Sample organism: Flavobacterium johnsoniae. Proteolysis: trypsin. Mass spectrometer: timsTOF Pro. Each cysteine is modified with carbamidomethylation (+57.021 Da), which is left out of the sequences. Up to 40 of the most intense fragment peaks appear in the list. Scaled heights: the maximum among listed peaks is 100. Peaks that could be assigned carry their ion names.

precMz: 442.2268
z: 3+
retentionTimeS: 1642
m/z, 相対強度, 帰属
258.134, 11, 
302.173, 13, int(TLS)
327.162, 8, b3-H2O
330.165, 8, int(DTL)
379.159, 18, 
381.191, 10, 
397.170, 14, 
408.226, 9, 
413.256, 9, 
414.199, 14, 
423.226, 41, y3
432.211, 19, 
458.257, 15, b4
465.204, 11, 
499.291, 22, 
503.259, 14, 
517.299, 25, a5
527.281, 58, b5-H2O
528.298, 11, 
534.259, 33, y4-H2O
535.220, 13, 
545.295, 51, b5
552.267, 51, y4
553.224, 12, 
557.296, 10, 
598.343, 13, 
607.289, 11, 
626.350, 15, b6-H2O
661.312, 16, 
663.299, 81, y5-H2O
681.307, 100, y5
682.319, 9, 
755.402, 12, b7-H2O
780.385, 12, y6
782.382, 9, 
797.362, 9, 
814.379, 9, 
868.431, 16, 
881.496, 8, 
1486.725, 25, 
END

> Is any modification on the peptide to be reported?
No, none.

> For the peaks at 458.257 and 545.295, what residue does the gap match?
Taking the difference yields 87.038, in agreement with serine (S), residue mass 87.032.

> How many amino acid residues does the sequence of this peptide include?
11 residues long.

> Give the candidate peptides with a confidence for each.
KDTLSVEEFEK
Est. probability: 0.99

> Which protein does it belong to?
Uncharacterized protein (Fjoh_0504, A5FMM2), residues 436 to 446.

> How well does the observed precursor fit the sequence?
Expected m/z 442.2259; deviation +2.1 ppm.

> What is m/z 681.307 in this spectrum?
m/z 681.307: y5, the last 5 residues (EEFEK), charge 1+.